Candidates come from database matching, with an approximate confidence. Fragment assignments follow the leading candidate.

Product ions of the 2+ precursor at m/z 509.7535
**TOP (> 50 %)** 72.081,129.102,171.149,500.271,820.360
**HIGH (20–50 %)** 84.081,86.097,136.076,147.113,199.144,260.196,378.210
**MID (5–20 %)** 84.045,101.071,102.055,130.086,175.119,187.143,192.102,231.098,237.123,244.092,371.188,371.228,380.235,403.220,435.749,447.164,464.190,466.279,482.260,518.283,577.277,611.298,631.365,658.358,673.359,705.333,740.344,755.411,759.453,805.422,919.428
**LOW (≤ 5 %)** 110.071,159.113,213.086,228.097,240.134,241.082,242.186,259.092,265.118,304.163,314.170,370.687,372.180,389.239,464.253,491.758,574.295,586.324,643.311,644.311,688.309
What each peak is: imm. V (72.081), imm. E-H2O (84.045), imm. L/I (86.097), imm. Q (101.071), imm. E (102.055), a2 (171.149), y1 (175.119), b2 (199.144), internal DQ (244.092), y2 (304.163), b3 (314.170), y3-NH3 (447.164), y3 (464.190), y4 (577.277), y5-NH3 (688.309), y5 (705.333), y6 (820.360), y7 (919.428)
Shortlist:
- VVDQIC[Carbamidomethyl]ER 99%
PTMs: carbamidomethylation on C6
Monoisotopic mass: 1017.4913 Da
Error: +1.1 ppm
Bond coverage: 7 of 7
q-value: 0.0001
Protein: Putative adenylosuccinate lyase (TGGT1_277760, S7W8K0)
Residues: 92-99
Order taken from the database: none

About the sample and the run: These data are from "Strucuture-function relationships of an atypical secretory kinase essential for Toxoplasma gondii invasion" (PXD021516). Species: Toxoplasma gondii GT1. Peptides were produced with trypsin as the protease. Measured on Q Exactive Plus.